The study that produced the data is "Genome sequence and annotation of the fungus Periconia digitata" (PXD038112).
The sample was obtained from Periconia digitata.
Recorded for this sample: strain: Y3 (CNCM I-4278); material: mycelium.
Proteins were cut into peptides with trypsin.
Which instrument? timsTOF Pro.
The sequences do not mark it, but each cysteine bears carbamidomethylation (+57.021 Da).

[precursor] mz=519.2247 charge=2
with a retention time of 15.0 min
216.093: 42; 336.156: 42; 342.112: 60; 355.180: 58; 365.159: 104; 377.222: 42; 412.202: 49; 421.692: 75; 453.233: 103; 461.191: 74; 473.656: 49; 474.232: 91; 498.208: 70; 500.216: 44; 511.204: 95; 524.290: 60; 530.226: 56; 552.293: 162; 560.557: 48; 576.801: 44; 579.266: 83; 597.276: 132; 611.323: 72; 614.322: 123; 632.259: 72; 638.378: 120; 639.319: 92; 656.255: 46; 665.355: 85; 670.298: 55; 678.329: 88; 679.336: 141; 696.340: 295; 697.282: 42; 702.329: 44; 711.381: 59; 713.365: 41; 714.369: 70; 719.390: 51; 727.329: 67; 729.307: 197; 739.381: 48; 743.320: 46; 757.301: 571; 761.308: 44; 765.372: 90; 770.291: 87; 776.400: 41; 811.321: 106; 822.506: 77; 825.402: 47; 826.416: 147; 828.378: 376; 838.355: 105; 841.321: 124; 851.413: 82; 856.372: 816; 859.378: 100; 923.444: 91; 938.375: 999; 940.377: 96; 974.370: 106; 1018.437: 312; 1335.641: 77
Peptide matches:
1) VPAHFSGCY [0.99]
Monoisotopic mass: 1036.4437 Da
Precursor mass error: -8.5 ppm
Matched intensity: 43%
Backbone bonds with an ion: 7 of 8
Protein match: amidase (PDIGIT_LOCUS7757, A0A9W4UGP9)
Precursor neutral mass: 1036.435 Da
Residues the ladder does not order: H4-F5
Peak identities: {"y2": 342.112, "b5": 552.293, "internal PAHFSG": 597.276, "a6": 611.323, "b6": 639.319, "b7-H2O": 678.329, "b7": 696.340, "y6": 770.291, "a8": 828.378, "b8-H2O": 838.355, "y7": 841.321, "b8": 856.372, "y8": 938.375}